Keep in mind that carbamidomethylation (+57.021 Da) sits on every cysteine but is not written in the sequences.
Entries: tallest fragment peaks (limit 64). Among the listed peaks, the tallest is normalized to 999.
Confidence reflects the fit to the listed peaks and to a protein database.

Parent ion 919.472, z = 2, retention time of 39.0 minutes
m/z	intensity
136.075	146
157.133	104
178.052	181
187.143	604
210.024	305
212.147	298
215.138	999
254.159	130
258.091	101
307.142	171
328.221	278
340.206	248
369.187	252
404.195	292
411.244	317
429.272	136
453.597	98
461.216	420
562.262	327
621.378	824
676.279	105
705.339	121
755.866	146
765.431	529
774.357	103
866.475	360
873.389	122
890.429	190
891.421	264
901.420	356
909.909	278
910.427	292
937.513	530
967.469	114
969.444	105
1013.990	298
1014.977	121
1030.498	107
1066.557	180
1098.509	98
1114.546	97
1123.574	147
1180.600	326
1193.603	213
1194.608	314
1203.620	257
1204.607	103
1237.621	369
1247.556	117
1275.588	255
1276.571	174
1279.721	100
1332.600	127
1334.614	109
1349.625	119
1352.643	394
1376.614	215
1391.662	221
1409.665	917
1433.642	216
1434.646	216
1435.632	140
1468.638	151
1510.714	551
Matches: {"TLLTGDGGGEATGSPLAQGK(+8.01)": "99%"}
Chemical formula: C70[13C]6H128N20[15N]2O30
Calculated mass: 1836.9309 Da
Intensity explained: 54%
Cleavages seen: 15 of 19
Organism: Homo sapiens
Precursor neutral mass: 1836.929 Da
Stretches of unproven order: T1-L2, G13-S14, P15-L16, G19-K20
Fragment assignments: 187.143 -> a2+; 212.147 -> y2+; 215.138 -> b2+; 328.221 -> b3+; 340.206 -> y3+; 411.244 -> y4+; 429.272 -> b4+; 621.378 -> y6+; 705.339 -> y16++; 755.866 -> y17++; 765.431 -> y8+; 866.475 -> y9+; 901.420 -> b10+; 937.513 -> y10+; 1066.557 -> y11+; 1123.574 -> y12+; 1180.600 -> y13+; 1237.621 -> y14+; 1352.643 -> y15+; 1391.662 -> y16-H2O+; 1409.665 -> y16+; 1510.714 -> y17+

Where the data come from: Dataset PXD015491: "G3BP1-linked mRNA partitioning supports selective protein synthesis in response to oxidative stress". Species of origin: Homo sapiens. Protein cleavage by trypsin. Spectra from Orbitrap Fusion Lumos, fragmentation method HCD.